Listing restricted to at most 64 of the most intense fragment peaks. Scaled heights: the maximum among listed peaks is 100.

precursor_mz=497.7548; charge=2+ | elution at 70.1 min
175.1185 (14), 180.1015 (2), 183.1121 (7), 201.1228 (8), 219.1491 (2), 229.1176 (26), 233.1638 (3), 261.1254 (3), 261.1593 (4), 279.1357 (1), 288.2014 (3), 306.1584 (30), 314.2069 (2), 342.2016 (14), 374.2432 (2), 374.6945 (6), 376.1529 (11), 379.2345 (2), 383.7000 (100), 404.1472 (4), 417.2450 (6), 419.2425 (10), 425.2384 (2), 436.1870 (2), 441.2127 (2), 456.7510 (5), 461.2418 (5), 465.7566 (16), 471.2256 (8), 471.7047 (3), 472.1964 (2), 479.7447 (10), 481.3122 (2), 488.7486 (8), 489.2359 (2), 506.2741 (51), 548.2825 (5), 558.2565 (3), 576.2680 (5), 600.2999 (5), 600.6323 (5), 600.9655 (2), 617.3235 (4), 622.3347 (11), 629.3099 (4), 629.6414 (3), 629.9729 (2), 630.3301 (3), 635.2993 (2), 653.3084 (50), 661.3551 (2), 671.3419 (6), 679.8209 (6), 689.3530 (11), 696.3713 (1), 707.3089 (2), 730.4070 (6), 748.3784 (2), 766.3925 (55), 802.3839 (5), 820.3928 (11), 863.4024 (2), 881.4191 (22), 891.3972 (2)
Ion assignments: 175.12 (y1 +R) | 306.16 (y2 +M) | 419.24 (y3 +L) | 506.27 (y4 +S) | 653.31 (y5 +M(ox)) | 766.39 (y6 +I) | 383.70 (y6²⁺) | 881.42 (y7 +D) | 441.21 (y7²⁺) | 229.12 (b2 +ID) | 342.20 (b3 +I) | 489.24 (b4 +M(ox)) | 576.27 (b5 +S) | 689.35 (b6 +L) | 820.39 (b7 +M) | 635.30 (y5-H2O) | 748.38 (y6-H2O) | 374.69 (y6-H2O²⁺) | 863.40 (y7-H2O) | 425.24 (b4-CH4SO) | 471.23 (b4-H2O) | 558.26 (b5-H2O) | 671.34 (b6-H2O) | 802.38 (b7-H2O) | 201.12 (a2) | 314.21 (a3) | 461.24 (a4) | 661.36 (a6) | 465.76 (prec-CH4SO²⁺) | 488.75 (prec-H2O²⁺) | 261.13 (int IM(ox)) | 376.15 (int DIM(ox))
Proposed sequence: IDIM(ox)SLMR (very strong, 99%)
Mods: oxidation on M4 | Chemical formula: C41H75N11O13S2 | Monoisotopic mass: 993.4987 Da | Cleavages seen: 7 of 7 | Precursor neutral mass: 993.495 Da

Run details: Proteolytic enzyme: trypsin. The instrument in this experiment was LTQ Orbitrap Velos; ions were fragmented by CID.